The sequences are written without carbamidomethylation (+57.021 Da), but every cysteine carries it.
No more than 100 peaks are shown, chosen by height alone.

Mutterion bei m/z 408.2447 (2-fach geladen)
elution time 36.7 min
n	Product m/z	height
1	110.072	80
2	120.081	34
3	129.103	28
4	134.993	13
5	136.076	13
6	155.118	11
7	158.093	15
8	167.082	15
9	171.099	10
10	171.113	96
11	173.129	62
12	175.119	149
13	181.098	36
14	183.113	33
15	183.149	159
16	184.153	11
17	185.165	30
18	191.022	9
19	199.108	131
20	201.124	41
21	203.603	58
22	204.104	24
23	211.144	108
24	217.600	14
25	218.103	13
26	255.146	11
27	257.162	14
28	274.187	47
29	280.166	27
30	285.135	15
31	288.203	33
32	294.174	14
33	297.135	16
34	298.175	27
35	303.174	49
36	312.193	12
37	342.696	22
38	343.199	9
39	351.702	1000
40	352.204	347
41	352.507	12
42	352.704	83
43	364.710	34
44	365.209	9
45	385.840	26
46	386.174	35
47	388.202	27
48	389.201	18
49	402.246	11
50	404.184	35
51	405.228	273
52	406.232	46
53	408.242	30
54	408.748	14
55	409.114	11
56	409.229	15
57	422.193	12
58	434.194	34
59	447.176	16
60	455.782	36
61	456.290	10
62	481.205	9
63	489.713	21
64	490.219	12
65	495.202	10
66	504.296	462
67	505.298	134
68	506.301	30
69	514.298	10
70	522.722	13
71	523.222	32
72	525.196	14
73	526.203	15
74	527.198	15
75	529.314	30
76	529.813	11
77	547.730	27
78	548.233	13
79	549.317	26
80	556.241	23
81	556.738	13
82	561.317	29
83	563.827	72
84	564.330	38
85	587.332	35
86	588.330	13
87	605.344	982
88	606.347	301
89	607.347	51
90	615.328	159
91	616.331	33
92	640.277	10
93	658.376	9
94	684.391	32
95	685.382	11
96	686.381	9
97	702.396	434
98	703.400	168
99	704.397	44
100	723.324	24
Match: LPTVMVR
ID confidence: 0.99
Modified residues: none | Elemental formula: C36H66N10O9S | Calculated monoisotopic mass: 814.4735 Da | Precursor mass error: +1.7 ppm | Intensity explained: 79% | Protein match: Bromodomain-containing protein 8 (BRD8, Q9H0E9) | Position in protein: 180-186 | Precursor neutral mass: 814.475 Da
Ion assignments:
351.702 y6++
605.344 y5
504.296 y4
702.396 y6
352.204 y6++ isotope
606.347 y5 isotope
405.228 y3
703.400 y6 isotope
183.149 a2
175.119 y1
505.298 y4 isotope
199.108 internal PT
211.144 b2
171.113 internal PT-CO
352.704 y6++ 2nd isotope
173.129 internal TV-CO
607.347 y5 2nd isotope
303.174 y5++
274.187 y2
406.232 y3 isotope
704.397 y6 2nd isotope
201.124 internal TV
181.098 internal PT-H2O
587.332 y5-H2O
183.113 internal TV-H2O
684.391 y6-H2O
506.301 y4 2nd isotope
408.242 precursor++
388.202 y3-NH3
298.175 internal PTV
280.166 internal PTV-H2O
342.696 y6-H2O++
158.093 y1-NH3
257.162 y2-NH3
408.748 precursor++ isotope
294.174 y5-H2O++
312.193 b3
184.153 a2 isotope
343.199 y6-H2O++ isotope

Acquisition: The analysed material came from Homo sapiens. The proteins were cleaved with trypsin. The fragments were produced by HCD.